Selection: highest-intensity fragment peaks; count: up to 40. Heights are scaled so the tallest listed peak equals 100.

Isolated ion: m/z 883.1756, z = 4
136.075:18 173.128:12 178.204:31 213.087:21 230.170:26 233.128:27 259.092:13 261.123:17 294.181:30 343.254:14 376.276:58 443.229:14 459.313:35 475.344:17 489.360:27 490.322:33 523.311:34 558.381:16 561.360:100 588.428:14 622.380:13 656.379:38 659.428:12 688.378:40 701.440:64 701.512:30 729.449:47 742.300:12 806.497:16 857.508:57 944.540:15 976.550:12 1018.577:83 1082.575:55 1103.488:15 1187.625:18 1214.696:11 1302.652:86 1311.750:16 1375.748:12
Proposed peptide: IGFPETAEEELEEIASENSDSIYSSTPEVK[+229.1629]
Posterior probability: 0.60
Neutral mass: 3528.673 Da
Matched peaks:
136.075 18 Y immonium
173.128 12 unknown
178.204 31 unknown
213.087 21 unknown
230.170 26 tag ion
233.128 27 unknown
259.092 13 unknown
261.123 17 unknown
294.181 30 y3-NH3(2+)
343.254 14 unknown
376.276 58 y1
443.229 14 unknown
459.313 35 unknown
475.344 17 y2
489.360 27 unknown
490.322 33 unknown
523.311 34 unknown
558.381 16 unknown
561.360 100 unknown
588.428 14 unknown
622.380 13 unknown
656.379 38 unknown
659.428 12 unknown
688.378 40 unknown
701.440 64 y4
701.512 30 unknown
729.449 47 unknown
742.300 12 unknown
806.497 16 unknown
857.508 57 unknown
944.540 15 unknown
976.550 12 y7
1018.577 83 unknown
1082.575 55 unknown
1103.488 15 b10
1187.625 18 unknown
1214.696 11 unknown
1302.652 86 unknown
1311.750 16 unknown
1375.748 12 unknown

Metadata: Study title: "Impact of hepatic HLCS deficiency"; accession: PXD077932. The sample was taken from Mus musculus. Liver lysed in 8 M urea/TEAB, digested with LysC and trypsin, TMT 10-plex labelled, basic pH reverse-phase fractionation into 24 fractions, each run 2 h on Easy nLC 1200 with Orbitrap Fusion Lumos, HCD MS2. Sample conditions: run type: fraction series; material: liver; genotype: Hlcs floxed; time: 24 h fasted; tmt mix: eGFP-injected control and iCre-injected Hlcs liver knockout; fraction: 9. Digestion protease: trypsin. Acquired on Orbitrap Fusion Lumos with HCD.